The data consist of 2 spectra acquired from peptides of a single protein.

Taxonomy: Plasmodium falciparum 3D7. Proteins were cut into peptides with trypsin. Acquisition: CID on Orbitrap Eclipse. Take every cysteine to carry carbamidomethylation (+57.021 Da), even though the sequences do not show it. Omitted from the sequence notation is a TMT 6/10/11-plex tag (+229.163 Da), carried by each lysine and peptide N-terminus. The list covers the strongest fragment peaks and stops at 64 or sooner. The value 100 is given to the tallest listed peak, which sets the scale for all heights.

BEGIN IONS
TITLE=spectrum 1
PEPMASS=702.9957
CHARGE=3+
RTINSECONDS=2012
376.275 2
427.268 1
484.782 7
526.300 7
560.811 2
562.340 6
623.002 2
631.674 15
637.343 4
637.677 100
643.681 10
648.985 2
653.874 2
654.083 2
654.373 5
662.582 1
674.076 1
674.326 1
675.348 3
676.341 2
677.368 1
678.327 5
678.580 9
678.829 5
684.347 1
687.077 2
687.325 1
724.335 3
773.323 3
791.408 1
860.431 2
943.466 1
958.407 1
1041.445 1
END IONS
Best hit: EKHDT(ph)S(ph)NDGEK
Probability: 99%
Peak annotations:
mz,ion
376.28,y1
562.34,y3
677.37,y4
791.41,y5
958.41,y6
427.27,b3 2+
484.78,b4 2+
773.32,b8 2+
860.43,y6-H3PO4
1041.45,y7-H3PO4
526.30,b5-H3PO4 2+
724.34,b8-H3PO4 2+

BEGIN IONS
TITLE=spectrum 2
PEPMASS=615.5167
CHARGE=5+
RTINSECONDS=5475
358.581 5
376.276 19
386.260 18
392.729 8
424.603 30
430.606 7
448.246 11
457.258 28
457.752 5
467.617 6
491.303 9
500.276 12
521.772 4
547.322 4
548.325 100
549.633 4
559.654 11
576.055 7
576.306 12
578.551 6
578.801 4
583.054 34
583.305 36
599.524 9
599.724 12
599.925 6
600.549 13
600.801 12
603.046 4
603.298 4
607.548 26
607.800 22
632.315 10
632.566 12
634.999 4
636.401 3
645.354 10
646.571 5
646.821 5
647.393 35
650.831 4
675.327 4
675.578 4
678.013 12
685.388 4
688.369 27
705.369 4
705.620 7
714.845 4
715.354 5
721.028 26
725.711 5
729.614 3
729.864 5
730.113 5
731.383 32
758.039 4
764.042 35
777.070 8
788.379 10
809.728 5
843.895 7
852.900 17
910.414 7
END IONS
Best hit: KKET(ph)DEFEQEEEHVGDK
Probability: 99%
Peak annotations:
mz,ion
376.28,y1
491.30,y2
548.33,y3
647.39,y4
392.73,y5 2+
521.77,y7 2+
714.85,y10 2+
788.38,y11 2+
852.90,y12 2+
910.41,y13 2+
358.58,b3 3+
685.39,b5 2+
500.28,b6 3+
635.00,b9 3+
678.01,b10 3+
721.03,b11 3+
764.04,b12 3+
809.73,b13 3+
448.25,y6-H2O 2+
843.90,y12-H2O 2+
636.40,b5-H3PO4 2+

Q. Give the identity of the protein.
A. WD repeat-containing protein, putative (PF3D7_1228800, Q8I5D0).